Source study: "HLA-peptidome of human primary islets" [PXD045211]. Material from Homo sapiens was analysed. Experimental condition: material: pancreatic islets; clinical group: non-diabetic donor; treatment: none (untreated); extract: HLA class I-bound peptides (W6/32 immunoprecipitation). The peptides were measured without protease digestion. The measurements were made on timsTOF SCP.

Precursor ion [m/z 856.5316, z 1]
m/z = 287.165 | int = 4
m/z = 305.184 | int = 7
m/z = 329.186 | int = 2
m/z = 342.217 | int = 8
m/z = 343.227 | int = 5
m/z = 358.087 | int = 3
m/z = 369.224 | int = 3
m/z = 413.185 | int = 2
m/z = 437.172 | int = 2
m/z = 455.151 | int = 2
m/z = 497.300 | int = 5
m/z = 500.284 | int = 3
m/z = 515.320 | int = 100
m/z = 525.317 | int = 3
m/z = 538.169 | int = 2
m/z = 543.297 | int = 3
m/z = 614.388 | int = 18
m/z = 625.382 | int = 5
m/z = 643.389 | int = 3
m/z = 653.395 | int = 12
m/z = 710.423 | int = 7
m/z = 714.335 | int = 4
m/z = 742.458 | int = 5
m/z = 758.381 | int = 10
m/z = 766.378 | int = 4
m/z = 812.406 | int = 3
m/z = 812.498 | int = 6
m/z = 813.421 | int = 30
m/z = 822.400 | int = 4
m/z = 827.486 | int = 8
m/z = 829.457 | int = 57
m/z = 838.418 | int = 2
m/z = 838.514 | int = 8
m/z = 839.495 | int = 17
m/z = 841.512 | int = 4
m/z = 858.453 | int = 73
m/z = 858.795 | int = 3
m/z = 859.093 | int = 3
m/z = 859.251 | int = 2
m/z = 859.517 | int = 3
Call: NKVPLTGK
How sure: 99%
Chemical formula: C38H69N11O11; Calculated monoisotopic mass: 855.5178 Da; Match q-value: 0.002; Measured neutral mass: 855.524 Da
Fragment matches: y3 (305.184); b3 (342.217); y5-H2O (497.300); y5 (515.320); y6 (614.388); b6 (653.395); b7 (710.423); p-H2O (838.514); p-NH3 (839.495)